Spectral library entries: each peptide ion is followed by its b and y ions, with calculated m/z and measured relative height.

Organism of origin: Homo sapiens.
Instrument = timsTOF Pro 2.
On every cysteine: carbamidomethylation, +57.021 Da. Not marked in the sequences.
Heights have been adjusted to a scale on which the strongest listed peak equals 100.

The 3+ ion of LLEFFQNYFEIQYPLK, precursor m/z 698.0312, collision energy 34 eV
1200.630 ... 36 (y9)
1055.520 ... 38 (b8)
1037.567 ... 74 (y8)
892.456 ... 39 (b7)
890.498 ... 32 (y7)
761.456 ... 63 (y6)
650.355 ... 91 (b5)
648.372 ... 58 (y5)
520.313 ... 59 (y4)
519.287 ... 100 (y8++)
503.286 ... 97 (b4)
357.250 ... 79 (y3)

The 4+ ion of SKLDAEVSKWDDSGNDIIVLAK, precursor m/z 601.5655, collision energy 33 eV
1374.654 ... 9 (b12)
1144.621 ... 8 (y11)
987.476 ... 12 (b18++)
958.520 ... 14 (b9)
944.986 ... 19 (y17++)
942.562 ... 19 (y9)
885.540 ... 20 (y8)
874.392 ... 16 (b16++)
830.425 ... 17 (b8)
816.879 ... 22 (b15++)
771.497 ... 14 (y7)
759.857 ... 11 (b14++)
743.393 ... 21 (b7)
731.346 ... 15 (b13++)
687.830 ... 16 (b12++)
656.471 ... 11 (y6)
644.325 ... 36 (b6)
630.328 ... 14 (y12++)
630.317 ... 15 (b11++)
543.386 ... 100 (y5)
515.282 ... 13 (b5)
444.245 ... 4 (b4)
443.274 ... 21 (y8++)
430.302 ... 39 (y4)
331.234 ... 30 (y3)
329.218 ... 20 (b3)

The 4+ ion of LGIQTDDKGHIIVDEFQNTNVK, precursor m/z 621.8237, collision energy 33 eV
1306.664 ... 6 (y11)
1291.700 ... 10 (b12)
1193.580 ... 11 (y10)
1178.616 ... 14 (b11)
1094.511 ... 11 (y9)
1065.532 ... 27 (b10)
1037.016 ... 16 (y18++)
1012.508 ... 17 (b18++)
986.492 ... 12 (y17++)
979.484 ... 13 (y8)
928.473 ... 12 (b9)
891.457 ... 9 (b16++)
871.452 ... 12 (b8)
850.442 ... 11 (y7)
817.923 ... 91 (b15++)
807.418 ... 16 (y14++)
753.402 ... 22 (b14++)
743.357 ... 39 (b7)
710.378 ... 11 (y12++)
703.373 ... 100 (y6)
695.888 ... 17 (b13++)
646.354 ... 24 (b12++)
628.330 ... 8 (b6)
589.812 ... 74 (b11++)
575.315 ... 41 (y5)
547.759 ... 16 (y9++)
533.270 ... 40 (b10++)
513.303 ... 12 (b5)
464.740 ... 11 (b9++)
461.272 ... 32 (y4)
425.725 ... 28 (y7++)
412.255 ... 13 (b4)
360.224 ... 15 (y3)
284.197 ... 20 (b3)
246.181 ... 10 (y2)

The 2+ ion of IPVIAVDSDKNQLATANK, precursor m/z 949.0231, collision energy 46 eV
1474.750 ... 85 (y14)
1403.713 ... 62 (y13)
1393.769 ... 9 (b13)
1304.644 ... 37 (y12)
987.558 ... 46 (y9)
859.463 ... 60 (y8)
617.362 ... 69 (y6)
593.402 ... 88 (b6)
504.278 ... 84 (y5)
494.334 ... 19 (b5)
433.241 ... 59 (y4)
310.213 ... 100 (b3)

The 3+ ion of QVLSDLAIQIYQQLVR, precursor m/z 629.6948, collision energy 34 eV
1231.716 ... 21 (y10)
1081.625 ... 54 (b10)
1047.595 ... 94 (y8)
968.541 ... 43 (b9)
919.536 ... 100 (y7)
840.483 ... 32 (b8)
806.452 ... 98 (y6)
730.417 ... 22 (y12++)
727.398 ... 53 (b7)
656.361 ... 38 (b6)
643.389 ... 44 (y5)
616.362 ... 12 (y10++)
543.277 ... 47 (b5)
515.330 ... 43 (y4)
403.730 ... 16 (y6++)
387.271 ... 37 (y3)
341.218 ... 47 (b3)
274.187 ... 83 (y2)

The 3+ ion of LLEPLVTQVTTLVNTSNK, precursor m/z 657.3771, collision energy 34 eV
1404.769 ... 18 (y13)
1305.701 ... 12 (y12)
1204.653 ... 16 (y11)
1195.693 ... 20 (b11)
1076.595 ... 27 (y10)
993.598 ... 30 (b9)
977.526 ... 35 (y9)
894.529 ... 22 (b8)
876.479 ... 100 (y8)
872.478 ... 21 (y16++)
807.957 ... 38 (y15++)
775.431 ... 73 (y7)
766.471 ... 25 (b7)
702.888 ... 7 (y13++)
665.423 ... 39 (b6)
662.347 ... 100 (y6)
602.830 ... 20 (y11++)
566.355 ... 23 (b5)
563.278 ... 83 (y5)
453.271 ... 14 (b4)
449.235 ... 27 (y4)
438.743 ... 20 (y8++)
356.218 ... 34 (b3)
348.188 ... 19 (y3)
227.175 ... 35 (b2)

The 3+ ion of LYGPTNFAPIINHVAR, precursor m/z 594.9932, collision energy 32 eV
1137.653 ... 46 (y10)
990.584 ... 63 (y9)
919.547 ... 76 (y8)
864.425 ... 28 (b8)
822.494 ... 55 (y7)
725.402 ... 78 (y13++)
596.326 ... 80 (y5)
482.283 ... 88 (y4)
460.277 ... 100 (y8++)
246.156 ... 94 (y2)

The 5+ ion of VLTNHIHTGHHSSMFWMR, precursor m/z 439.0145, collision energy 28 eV
1334.671 ... 6 (b12)
1110.580 ... 46 (b10)
1081.471 ... 36 (y8)
944.412 ... 37 (y7)
857.380 ... 16 (y6)
770.348 ... 15 (y5)
711.355 ... 73 (b13++)
678.393 ... 49 (b6)
639.307 ... 36 (y4)
624.323 ... 65 (b11++)
565.309 ... 36 (b5)
541.239 ... 52 (y8++)
492.239 ... 100 (y3)
306.159 ... 35 (y2)

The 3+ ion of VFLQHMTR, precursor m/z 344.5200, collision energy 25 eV
785.409 ... 18 (y6)
672.325 ... 100 (y5)
544.266 ... 90 (y4)
466.742 ... 14 (y7++)
407.207 ... 46 (y3)
393.208 ... 24 (y6++)
360.228 ... 13 (b3)
336.666 ... 19 (y5++)
276.167 ... 24 (y2)
272.637 ... 1 (y4++)

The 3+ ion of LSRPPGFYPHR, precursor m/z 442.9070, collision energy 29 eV
970.489 ... 49 (y8)
873.437 ... 19 (y7)
776.384 ... 57 (y6)
755.420 ... 38 (b7)
719.362 ... 40 (y5)
608.352 ... 100 (b6)
607.315 ... 61 (y10++)
572.294 ... 26 (y4)
563.799 ... 46 (y9++)
485.748 ... 39 (y8++)
454.277 ... 35 (b4)
409.231 ... 40 (y3)
378.214 ... 32 (b7++)
357.224 ... 30 (b3)
312.178 ... 41 (y2)
276.169 ... 37 (b5++)

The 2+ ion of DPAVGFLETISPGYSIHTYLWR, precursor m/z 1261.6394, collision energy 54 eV
1479.738 ... 100 (y12)
1392.706 ... 13 (y11)
1130.573 ... 41 (b11)
930.457 ... 35 (b9)
875.452 ... 77 (y6)
829.409 ... 70 (b8)
284.124 ... 99 (b3)

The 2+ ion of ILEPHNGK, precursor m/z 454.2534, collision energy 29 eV
794.416 ... 26 (y7)
681.331 ... 26 (y6)
590.330 ... 32 (b5)
552.289 ... 98 (y5)
455.236 ... 100 (y4)
453.271 ... 30 (b4)